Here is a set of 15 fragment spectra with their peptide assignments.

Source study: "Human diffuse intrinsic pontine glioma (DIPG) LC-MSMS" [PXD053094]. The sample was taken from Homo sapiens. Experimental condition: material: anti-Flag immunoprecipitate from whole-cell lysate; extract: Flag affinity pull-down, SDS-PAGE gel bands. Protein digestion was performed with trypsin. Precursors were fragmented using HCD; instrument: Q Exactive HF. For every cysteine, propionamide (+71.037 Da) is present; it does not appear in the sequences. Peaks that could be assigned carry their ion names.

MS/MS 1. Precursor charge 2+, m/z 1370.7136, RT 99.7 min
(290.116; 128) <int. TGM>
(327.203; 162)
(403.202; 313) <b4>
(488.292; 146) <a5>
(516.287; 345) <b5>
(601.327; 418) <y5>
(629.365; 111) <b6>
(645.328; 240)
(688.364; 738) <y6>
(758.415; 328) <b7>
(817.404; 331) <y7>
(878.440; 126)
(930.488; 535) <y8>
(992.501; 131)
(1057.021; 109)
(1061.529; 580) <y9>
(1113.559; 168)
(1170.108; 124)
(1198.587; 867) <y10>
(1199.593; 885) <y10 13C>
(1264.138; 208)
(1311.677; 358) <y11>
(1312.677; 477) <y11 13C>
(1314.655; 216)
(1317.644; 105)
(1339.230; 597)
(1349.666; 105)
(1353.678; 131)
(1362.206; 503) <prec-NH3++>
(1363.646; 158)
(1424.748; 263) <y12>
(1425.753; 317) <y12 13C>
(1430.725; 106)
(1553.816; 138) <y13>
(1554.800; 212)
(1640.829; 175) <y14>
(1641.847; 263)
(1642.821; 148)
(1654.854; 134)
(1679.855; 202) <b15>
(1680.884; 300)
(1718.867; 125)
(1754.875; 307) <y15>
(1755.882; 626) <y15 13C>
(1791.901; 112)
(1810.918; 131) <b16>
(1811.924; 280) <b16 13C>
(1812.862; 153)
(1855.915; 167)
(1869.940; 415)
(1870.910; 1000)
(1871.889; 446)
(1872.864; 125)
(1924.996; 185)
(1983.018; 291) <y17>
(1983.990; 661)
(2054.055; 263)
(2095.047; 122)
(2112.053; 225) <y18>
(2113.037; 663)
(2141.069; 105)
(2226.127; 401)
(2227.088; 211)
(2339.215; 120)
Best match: ITGMLLEIDNSELLHMLESPESLR (fairly high)
Chemical formula: C118H198N30O40S2; Backbone bonds with an ion: 15 of 23; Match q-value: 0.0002

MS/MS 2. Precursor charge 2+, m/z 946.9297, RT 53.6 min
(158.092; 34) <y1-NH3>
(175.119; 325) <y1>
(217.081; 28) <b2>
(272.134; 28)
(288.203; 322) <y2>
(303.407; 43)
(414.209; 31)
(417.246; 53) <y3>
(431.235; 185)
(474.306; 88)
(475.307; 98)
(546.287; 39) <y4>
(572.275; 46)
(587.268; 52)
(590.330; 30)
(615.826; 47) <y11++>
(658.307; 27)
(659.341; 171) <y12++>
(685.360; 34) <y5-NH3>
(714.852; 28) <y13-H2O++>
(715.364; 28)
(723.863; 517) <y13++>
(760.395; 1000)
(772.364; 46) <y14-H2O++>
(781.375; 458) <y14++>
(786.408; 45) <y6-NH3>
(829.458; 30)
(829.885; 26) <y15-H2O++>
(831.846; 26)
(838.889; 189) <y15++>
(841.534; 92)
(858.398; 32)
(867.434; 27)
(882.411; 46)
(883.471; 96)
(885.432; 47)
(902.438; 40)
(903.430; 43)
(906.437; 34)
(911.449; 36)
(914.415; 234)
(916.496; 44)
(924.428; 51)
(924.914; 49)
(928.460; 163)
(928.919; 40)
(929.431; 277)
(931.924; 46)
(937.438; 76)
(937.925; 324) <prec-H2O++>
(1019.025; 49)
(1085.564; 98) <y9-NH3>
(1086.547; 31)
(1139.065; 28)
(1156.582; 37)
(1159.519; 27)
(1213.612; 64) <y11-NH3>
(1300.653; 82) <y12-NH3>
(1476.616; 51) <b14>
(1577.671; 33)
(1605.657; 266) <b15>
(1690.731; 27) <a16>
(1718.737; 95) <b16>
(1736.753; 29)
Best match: SEDDESGAGELTREELR (high)
Chemical formula: C74H121N23O35; Backbone bonds with an ion: 9 of 16; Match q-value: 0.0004; Protein match: DNA replication licensing factor MCM7 (MCM7, P33993); Protein positions: 309-325

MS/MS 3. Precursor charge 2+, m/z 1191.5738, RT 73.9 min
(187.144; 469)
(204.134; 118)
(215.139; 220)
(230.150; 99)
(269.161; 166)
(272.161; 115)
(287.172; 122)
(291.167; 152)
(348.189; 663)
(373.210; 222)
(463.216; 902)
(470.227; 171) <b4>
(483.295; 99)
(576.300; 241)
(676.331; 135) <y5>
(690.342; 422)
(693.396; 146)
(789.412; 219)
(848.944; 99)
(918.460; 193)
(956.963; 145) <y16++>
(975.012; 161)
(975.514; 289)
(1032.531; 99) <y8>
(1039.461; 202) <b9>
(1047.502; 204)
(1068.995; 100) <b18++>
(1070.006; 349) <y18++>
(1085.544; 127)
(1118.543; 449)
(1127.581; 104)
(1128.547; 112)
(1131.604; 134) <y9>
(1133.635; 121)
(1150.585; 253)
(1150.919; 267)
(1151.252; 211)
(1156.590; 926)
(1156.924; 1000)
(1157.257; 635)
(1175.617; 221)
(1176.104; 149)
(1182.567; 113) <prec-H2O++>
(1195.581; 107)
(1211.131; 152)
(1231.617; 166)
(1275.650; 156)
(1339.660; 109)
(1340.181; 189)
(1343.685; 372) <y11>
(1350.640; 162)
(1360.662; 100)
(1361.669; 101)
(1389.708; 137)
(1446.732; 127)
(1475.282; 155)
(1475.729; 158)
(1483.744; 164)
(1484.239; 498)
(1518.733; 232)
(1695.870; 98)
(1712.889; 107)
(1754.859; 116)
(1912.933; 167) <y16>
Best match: KDPEPEDEVPDVKLDWEDVK (fairly high)
Chemical formula: C105H160N24O39; Backbone bonds with an ion: 7 of 19; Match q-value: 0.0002; Protein match: Small ribosomal subunit protein uS5m (MRPS5, P82675); Protein positions: 393-412

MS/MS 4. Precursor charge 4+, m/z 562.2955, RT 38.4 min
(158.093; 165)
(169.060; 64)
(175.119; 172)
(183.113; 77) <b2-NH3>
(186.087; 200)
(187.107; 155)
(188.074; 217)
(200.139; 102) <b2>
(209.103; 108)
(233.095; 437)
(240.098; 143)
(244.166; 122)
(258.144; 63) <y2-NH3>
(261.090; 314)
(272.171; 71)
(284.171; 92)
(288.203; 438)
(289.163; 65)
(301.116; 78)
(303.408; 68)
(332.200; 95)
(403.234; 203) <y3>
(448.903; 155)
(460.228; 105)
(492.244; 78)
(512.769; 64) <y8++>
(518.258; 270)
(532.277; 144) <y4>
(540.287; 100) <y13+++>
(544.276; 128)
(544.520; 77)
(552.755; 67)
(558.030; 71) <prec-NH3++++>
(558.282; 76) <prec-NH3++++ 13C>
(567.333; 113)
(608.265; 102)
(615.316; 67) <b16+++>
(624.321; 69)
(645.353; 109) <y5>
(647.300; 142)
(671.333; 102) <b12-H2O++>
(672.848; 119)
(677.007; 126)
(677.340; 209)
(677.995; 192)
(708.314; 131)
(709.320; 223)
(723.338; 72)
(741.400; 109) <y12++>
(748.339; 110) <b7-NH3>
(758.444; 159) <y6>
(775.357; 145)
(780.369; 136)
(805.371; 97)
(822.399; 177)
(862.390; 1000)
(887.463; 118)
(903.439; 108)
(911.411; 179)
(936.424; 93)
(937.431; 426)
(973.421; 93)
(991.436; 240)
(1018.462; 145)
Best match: AKQQGDHSLKEHELLEQQK (fairly high)
Chemical formula: C95H156N30O33; Backbone bonds with an ion: 8 of 18; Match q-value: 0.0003; Protein match: Splicing factor 3B subunit 2 (SF3B2, Q13435); Protein positions: 164-182

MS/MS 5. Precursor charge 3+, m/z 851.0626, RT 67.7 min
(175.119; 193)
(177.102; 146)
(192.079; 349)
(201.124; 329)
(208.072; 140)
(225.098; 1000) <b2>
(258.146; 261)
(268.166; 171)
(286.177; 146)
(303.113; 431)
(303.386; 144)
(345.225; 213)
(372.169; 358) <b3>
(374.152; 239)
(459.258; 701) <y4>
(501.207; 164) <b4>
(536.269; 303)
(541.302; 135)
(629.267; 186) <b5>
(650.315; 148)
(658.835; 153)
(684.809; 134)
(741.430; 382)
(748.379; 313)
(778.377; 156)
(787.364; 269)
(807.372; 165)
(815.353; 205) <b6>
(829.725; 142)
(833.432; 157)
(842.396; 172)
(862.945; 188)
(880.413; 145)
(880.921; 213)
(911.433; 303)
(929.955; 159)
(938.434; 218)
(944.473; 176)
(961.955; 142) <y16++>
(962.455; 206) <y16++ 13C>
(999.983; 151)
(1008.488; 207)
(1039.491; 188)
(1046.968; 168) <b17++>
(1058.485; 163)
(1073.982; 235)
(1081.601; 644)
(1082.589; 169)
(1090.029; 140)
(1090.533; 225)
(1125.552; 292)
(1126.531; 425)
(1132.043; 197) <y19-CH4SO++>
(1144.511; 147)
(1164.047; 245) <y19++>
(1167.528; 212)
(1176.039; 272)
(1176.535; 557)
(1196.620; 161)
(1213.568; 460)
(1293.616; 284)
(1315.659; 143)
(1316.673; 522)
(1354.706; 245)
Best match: SHFEQWGTLTDCVVM(+15.99)RDPNTK (fairly high)
Chemical formula: C109H167N31O36S2; Backbone bonds with an ion: 6 of 20; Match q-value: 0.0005

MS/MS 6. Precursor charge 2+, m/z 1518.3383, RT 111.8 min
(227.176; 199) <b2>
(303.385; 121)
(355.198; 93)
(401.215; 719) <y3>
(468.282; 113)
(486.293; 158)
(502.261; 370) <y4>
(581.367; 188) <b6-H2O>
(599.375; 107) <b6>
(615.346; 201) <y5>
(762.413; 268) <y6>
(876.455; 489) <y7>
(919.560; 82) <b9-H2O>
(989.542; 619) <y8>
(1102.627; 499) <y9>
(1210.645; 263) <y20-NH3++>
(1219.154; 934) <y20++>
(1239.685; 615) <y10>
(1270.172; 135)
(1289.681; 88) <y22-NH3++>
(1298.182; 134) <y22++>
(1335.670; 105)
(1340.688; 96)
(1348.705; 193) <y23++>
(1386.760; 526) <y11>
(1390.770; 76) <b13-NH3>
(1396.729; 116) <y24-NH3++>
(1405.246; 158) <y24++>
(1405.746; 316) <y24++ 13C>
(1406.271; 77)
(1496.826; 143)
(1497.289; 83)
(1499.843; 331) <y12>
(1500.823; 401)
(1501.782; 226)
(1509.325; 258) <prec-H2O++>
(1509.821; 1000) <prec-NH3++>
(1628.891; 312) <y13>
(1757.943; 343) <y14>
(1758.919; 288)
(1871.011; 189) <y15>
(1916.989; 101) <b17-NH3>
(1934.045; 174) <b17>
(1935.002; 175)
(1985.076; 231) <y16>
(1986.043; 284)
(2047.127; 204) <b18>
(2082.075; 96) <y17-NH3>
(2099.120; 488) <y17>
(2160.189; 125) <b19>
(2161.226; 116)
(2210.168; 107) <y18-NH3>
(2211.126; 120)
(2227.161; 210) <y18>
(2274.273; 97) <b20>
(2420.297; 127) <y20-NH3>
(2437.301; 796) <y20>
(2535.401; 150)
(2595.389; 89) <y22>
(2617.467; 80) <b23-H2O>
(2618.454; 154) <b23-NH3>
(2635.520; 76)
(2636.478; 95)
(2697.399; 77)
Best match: LLLTGTPLQNNLEELFHLLNFLTPER (high)
Chemical formula: C140H223N35O40; Backbone bonds with an ion: 20 of 25; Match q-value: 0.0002

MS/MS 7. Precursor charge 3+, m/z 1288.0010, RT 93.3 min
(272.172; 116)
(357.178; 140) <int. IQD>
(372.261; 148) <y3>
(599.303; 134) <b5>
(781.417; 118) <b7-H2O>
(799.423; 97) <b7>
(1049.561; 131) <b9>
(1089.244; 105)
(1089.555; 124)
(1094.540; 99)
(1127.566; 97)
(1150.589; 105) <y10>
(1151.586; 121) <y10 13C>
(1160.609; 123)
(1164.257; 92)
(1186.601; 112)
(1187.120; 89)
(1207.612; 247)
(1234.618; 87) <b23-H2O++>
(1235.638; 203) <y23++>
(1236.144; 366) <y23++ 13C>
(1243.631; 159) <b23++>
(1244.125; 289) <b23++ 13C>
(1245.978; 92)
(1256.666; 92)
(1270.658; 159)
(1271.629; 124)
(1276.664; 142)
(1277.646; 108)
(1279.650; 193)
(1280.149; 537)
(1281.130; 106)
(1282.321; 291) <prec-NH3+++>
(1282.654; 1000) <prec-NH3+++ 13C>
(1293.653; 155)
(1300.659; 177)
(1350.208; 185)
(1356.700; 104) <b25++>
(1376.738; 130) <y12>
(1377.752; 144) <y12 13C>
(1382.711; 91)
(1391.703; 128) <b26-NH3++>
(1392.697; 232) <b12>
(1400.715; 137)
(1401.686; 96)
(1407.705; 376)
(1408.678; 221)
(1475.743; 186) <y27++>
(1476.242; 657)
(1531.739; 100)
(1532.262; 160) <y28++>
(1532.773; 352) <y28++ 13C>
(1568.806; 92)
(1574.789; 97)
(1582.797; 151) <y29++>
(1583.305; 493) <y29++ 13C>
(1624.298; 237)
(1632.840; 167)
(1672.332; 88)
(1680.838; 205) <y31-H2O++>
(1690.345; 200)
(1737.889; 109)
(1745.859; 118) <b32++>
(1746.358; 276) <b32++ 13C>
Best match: EIIQDVTLHDLDVANARPQGGQDILSMMGQLMKPK (fairly high)
Chemical formula: C165H277N47O53S3; Backbone bonds with an ion: 9 of 34; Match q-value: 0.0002; Protein match: RuvB-like 1 (RUVBL1, Q9Y265); Protein positions: 233-267

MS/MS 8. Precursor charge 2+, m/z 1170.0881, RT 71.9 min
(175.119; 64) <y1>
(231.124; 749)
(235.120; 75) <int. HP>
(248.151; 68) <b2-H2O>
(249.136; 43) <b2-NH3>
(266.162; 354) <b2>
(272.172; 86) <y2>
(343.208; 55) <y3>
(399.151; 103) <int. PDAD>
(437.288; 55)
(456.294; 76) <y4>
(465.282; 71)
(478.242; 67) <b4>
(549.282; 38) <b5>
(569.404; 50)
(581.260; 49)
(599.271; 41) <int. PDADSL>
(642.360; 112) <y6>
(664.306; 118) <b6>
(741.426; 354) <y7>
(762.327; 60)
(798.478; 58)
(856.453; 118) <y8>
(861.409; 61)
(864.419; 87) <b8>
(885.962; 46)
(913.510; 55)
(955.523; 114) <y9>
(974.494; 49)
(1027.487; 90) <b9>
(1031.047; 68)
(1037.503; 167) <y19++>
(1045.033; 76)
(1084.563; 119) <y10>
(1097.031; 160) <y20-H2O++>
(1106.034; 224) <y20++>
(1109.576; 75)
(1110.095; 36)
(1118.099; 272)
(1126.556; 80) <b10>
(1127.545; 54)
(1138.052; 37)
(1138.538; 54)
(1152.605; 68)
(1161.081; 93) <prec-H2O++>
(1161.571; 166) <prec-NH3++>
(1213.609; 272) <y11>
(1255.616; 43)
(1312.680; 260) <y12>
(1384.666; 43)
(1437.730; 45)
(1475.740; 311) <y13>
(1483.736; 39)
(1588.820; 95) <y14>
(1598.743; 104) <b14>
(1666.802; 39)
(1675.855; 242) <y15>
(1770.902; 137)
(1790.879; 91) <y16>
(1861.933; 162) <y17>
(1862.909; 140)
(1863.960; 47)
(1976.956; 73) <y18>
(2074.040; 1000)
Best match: KHPDADSLYVEEVDVGEIAPR (high)
Chemical formula: C102H159N27O36; Backbone bonds with an ion: 19 of 20; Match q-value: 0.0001; Protein match: Aminoacyl tRNA synthase complex-interacting multifunctional protein 1 (AIMP1, Q12904); Protein positions: 167-187

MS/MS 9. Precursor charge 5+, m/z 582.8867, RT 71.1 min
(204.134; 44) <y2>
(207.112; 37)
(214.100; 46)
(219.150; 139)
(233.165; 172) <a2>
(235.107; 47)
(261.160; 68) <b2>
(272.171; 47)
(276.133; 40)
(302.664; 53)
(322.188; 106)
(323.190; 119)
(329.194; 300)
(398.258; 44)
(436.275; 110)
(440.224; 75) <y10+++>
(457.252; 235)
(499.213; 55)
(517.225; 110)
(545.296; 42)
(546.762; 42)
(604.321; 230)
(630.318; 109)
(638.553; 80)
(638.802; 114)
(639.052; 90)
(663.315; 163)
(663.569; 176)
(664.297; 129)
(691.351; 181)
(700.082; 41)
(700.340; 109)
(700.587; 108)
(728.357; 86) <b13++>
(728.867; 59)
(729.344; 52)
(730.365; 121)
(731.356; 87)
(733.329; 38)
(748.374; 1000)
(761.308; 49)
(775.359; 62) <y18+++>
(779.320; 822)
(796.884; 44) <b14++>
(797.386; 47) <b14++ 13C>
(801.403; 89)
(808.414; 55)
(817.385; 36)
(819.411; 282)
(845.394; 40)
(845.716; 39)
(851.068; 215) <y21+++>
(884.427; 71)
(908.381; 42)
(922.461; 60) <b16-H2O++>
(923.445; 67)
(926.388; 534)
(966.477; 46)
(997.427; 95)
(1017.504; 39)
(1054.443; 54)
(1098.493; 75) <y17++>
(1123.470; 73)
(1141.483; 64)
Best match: IFVGGIKEDTEEHHLRDYFEQYGK (fairly high)
Chemical formula: C132H192N34O41; Backbone bonds with an ion: 7 of 23; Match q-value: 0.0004

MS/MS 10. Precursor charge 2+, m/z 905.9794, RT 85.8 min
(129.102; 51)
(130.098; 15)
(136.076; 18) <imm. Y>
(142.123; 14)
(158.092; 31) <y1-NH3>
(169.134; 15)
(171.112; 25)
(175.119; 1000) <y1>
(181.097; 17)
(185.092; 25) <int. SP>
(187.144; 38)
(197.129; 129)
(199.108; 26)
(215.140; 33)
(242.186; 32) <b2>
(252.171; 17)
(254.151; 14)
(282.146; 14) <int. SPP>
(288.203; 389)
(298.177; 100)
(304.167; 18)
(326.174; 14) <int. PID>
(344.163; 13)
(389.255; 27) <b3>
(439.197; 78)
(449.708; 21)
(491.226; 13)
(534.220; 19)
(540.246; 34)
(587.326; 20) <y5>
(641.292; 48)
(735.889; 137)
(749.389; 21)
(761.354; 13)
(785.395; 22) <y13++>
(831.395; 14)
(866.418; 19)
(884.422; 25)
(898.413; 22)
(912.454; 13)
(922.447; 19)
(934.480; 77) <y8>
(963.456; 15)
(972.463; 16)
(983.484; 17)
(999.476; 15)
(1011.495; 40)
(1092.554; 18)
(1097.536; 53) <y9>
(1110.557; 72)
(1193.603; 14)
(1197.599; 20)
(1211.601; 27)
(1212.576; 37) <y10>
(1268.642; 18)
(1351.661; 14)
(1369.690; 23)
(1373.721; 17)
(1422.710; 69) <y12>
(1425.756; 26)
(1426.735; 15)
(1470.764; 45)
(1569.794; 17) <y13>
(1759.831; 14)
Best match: LKFPIDYPYSPPAFR (high)
Chemical formula: C90H127N19O21; Backbone bonds with an ion: 7 of 14; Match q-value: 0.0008; Protein match: Ubiquitin-conjugating enzyme E2 R1 (CDC34, P49427); Protein positions: 62-76

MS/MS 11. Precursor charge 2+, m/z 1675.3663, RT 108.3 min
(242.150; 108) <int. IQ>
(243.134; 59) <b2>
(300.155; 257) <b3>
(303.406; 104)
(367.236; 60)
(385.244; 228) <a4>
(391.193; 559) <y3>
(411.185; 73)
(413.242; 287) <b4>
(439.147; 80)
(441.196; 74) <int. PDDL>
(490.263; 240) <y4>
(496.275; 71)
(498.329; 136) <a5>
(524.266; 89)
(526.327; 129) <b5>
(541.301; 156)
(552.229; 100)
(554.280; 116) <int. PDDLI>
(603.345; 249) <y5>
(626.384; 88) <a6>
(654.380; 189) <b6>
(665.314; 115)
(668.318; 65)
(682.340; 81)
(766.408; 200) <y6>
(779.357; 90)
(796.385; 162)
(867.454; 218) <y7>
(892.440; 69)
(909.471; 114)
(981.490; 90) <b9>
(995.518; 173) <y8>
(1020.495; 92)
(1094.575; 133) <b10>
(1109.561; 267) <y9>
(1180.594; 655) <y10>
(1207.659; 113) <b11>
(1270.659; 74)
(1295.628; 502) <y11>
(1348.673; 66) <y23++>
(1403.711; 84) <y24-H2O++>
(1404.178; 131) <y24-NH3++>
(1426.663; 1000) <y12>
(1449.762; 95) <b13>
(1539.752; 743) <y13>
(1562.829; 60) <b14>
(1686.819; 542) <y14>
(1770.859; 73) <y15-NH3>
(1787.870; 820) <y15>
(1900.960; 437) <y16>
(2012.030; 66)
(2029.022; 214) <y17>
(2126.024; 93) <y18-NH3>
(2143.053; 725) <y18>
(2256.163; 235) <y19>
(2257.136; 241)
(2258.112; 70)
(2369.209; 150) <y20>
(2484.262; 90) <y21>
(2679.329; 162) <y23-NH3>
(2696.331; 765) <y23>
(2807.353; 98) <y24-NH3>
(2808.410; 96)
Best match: LEGLIQPDDLINQLTFIMDANQTYLVSER (high)
Chemical formula: C148H237N37O49S; Backbone bonds with an ion: 24 of 28; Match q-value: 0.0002; Protein match: FAS-associated factor 2 (FAF2, Q96CS3); Protein positions: 249-277

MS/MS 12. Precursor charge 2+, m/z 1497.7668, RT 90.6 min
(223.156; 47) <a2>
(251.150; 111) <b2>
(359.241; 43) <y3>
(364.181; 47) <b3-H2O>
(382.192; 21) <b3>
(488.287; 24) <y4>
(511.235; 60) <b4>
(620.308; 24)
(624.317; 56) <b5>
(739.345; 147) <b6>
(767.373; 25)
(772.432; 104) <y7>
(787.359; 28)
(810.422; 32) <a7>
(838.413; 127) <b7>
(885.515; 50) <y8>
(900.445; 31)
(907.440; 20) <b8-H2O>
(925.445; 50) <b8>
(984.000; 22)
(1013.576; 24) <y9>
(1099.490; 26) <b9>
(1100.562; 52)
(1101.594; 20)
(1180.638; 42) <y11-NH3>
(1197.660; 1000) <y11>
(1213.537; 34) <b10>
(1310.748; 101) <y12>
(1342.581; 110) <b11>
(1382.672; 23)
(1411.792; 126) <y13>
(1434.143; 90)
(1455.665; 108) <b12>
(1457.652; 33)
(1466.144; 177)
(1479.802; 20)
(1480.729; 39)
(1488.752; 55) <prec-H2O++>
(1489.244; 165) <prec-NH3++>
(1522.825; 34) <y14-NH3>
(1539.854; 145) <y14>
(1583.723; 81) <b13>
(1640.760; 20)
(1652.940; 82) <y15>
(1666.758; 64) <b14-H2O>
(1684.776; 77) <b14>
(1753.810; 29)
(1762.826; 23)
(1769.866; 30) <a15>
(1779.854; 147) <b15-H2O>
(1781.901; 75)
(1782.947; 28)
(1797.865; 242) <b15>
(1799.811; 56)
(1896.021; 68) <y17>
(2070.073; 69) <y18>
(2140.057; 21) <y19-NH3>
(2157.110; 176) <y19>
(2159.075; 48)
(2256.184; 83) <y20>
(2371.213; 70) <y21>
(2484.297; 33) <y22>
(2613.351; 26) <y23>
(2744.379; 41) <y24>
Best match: HLMELDVSCNEIQTIPSQIGNLEALR (high)
Chemical formula: C127H212N36O43S2; Backbone bonds with an ion: 19 of 25; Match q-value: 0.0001; Protein match: DISP complex protein LRCH3 (LRCH3, Q96II8); Protein positions: 174-199

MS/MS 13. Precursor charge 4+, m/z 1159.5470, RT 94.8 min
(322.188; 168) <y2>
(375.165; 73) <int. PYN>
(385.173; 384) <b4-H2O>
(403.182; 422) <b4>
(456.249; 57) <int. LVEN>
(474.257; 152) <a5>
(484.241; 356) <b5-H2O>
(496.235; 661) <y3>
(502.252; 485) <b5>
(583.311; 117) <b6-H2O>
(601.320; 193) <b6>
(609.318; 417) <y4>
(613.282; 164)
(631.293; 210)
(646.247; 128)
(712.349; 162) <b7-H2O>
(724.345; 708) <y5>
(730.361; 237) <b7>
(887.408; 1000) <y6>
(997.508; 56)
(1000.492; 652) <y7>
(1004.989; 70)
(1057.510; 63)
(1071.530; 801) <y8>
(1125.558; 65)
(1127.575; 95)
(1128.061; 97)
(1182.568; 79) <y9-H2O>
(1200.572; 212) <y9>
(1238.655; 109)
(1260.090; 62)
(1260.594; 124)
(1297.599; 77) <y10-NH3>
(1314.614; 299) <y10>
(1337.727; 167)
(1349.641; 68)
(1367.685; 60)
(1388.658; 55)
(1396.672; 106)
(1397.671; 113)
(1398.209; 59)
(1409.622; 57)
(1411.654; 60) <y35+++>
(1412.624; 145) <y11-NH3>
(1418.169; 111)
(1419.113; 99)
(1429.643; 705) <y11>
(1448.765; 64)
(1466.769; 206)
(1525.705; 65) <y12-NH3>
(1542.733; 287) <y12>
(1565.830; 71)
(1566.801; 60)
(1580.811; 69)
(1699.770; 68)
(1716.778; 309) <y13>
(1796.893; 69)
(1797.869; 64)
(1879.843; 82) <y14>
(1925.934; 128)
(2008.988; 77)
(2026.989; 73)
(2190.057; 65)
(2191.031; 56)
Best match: VSDTVVEPYNATLSIHQLVENTDETYCIDNEALYDICFR (fairly high)
Chemical formula: C202H308N50O71S2; Backbone bonds with an ion: 17 of 38; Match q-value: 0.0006; Protein match: Tubulin beta-3 chain (TUBB3, Q13509); Protein positions: 175-213

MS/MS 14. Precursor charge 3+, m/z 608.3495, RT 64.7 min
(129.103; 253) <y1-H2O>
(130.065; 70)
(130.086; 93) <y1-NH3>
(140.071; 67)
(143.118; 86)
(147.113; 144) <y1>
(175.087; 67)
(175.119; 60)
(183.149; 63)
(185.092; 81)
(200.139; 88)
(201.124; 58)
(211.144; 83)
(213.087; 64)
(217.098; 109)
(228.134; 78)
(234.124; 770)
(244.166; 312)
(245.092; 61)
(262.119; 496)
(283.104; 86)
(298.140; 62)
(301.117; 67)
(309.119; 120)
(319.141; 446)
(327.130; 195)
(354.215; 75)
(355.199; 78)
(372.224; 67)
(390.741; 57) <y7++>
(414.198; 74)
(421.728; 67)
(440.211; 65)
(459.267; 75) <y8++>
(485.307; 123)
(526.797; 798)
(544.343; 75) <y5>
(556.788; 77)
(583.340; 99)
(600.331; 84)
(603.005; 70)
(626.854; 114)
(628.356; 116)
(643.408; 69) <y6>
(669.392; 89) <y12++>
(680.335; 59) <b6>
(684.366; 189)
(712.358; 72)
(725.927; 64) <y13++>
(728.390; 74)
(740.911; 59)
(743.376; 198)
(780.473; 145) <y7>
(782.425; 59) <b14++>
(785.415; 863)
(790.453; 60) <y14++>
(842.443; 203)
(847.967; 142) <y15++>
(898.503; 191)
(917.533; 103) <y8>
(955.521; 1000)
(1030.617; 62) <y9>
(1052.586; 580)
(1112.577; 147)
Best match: KDEIGHILHHVNIGLK (fairly high)
Chemical formula: C82H135N25O22; Backbone bonds with an ion: 12 of 15; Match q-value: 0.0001; Protein match: Activating signal cointegrator 1 complex subunit 3 (ASCC3, Q8N3C0); Protein positions: 1156-1171

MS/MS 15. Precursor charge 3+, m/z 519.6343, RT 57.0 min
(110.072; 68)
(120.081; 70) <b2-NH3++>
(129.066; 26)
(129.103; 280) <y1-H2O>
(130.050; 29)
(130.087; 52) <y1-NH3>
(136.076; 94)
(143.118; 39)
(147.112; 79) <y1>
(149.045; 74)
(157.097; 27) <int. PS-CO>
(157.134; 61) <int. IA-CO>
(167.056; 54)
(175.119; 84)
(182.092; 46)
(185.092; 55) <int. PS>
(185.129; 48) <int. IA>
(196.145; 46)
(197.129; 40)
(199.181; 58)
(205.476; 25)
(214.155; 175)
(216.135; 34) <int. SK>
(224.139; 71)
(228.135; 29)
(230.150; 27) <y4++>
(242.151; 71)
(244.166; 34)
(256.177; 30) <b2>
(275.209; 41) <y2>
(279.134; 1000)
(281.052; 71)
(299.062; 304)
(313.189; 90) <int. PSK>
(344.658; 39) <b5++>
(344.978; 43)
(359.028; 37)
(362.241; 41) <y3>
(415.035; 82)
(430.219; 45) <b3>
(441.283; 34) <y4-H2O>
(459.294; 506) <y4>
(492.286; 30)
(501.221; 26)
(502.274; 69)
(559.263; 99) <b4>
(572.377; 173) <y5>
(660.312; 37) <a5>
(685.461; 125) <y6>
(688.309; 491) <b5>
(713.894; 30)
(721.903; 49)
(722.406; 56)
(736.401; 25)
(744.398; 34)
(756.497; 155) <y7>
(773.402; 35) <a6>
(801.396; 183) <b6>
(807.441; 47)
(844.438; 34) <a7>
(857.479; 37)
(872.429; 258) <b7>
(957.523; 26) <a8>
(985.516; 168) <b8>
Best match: RVCEEIAIIPSKK (high)
Chemical formula: C68H121N19O20S; Backbone bonds with an ion: 11 of 12; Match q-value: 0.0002; Protein match: Small ribosomal subunit protein eS17 (RPS17, P08708); Protein positions: 33-45